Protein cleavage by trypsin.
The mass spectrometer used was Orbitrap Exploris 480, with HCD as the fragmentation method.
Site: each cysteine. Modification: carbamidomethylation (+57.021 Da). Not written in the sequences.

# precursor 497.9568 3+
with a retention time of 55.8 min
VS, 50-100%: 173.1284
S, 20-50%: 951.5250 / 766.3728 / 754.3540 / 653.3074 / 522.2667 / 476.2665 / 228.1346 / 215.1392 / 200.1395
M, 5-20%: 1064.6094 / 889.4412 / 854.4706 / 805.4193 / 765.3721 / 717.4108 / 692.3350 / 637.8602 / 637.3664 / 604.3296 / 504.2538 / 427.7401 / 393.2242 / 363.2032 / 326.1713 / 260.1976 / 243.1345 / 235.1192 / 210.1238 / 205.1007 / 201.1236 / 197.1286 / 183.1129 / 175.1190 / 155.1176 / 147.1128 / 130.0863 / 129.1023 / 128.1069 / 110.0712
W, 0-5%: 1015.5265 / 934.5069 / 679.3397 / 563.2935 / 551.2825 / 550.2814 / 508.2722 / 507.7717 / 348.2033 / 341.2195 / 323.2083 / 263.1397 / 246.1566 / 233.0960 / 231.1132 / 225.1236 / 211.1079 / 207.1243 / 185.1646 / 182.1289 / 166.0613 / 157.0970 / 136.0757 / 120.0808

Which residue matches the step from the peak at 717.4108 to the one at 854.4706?
A gap of 137.0598 fits histidine (H), residue mass 137.0589.

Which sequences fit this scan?
TVQVIPHITNEIK - 99%

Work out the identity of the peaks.
y1+	147.1128
y2+	260.1976
y5+	604.3296
y6+	717.4108
y7+	854.4706
y7++	427.7401
y8+	951.5250
y8++	476.2665
y9+	1064.6094
b2+	201.1236
y1-H2O+	129.1023
y1-NH3+	130.0863
y8-NH3+	934.5069
y11-H2O++	637.3664
y11-NH3++	637.8602
b2-H2O+	183.1129
a2+	173.1284
internal QVI	341.2195
internal IPH	348.2033
internal PHITN	563.2935
internal PHITNE	692.3350
Imm-H	110.0712

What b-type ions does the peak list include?
b2.

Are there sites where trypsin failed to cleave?
None present.